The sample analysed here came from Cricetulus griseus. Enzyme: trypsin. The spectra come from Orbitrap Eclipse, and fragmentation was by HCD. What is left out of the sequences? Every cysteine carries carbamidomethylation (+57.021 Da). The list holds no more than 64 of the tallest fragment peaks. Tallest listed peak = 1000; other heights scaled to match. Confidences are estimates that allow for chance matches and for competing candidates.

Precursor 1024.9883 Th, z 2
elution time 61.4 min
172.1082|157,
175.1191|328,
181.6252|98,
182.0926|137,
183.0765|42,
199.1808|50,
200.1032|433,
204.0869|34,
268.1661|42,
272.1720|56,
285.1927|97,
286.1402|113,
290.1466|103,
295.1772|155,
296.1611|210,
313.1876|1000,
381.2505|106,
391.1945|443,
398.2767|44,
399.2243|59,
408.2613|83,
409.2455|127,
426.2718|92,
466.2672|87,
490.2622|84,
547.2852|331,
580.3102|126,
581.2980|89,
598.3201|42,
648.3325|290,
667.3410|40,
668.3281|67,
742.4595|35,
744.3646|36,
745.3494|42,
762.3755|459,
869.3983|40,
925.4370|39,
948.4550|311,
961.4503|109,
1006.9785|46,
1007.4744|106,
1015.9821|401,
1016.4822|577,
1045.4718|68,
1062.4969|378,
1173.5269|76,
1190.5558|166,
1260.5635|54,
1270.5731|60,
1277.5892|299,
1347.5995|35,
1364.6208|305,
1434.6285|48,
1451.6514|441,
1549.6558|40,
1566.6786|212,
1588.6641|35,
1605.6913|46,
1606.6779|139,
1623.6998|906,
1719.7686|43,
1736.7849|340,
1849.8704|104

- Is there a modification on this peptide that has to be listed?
  Nope.

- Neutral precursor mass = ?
  2047.962 Da, from (m/z − 1.00728) × 2.

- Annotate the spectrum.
    313.1876 b3
  1623.6998 y15
  1016.4822 precursor-NH3++
  762.3755 y7
  391.1945 y3
  1451.6514 y13
  200.1032 b2
  1015.9821 precursor-H2O++
  1062.4969 y9
  1736.7849 y16
  547.2852 y5
  175.1191 y1
  948.4550 y8
  1364.6208 y12
  1277.5892 y11
  648.3325 y6
  1566.6786 y14
  296.1611 b3-NH3
  1190.5558 y10
  172.1082 a2
  295.1772 b3-H2O
  1606.6779 y15-NH3
  182.0926 b2-H2O
  409.2455 b4-NH3
  580.3102 b6-H2O
  286.1402 int(LGD)
  1849.8704 y17
  290.1466 y2
  285.1927 a3
  426.2718 b4
  581.2980 b6-NH3
  466.2672 b5-NH3
  490.2622 y4
  408.2613 b4-H2O
  1173.5269 y10-NH3
  1045.4718 y9-NH3
  668.3281 b7-NH3
  1270.5731 b12-NH3
  399.2243 int(LLGD)
  1260.5635 y11-NH3
  1434.6285 y13-NH3
  1605.6913 y15-H2O
  398.2767 a4
  1719.7686 y16-NH3
  745.3494 y7-NH3
  598.3201 b6
  183.0765 b2-NH3
  667.3410 b7-H2O
  1549.6558 y14-NH3
  925.4370 y17++
  744.3646 y7-H2O
  1347.5995 y12-NH3

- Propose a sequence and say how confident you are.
  QALLGDSSSQNWNTGVTDR
Probability: 99%

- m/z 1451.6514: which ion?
  That's y13 at m/z 1451.6514, in other words the last 13 residues (SSSQNWNTGVTDR), charge 1+.

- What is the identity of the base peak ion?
  The signal at m/z 313.1876 is annotated b3: the first 3 residues (QAL), charge 1+.

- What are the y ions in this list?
  y1, y2, y3, y4, y5, y6, y7, y8, y9, y10, y11, y12, y13, y14, y15, y16 and y17.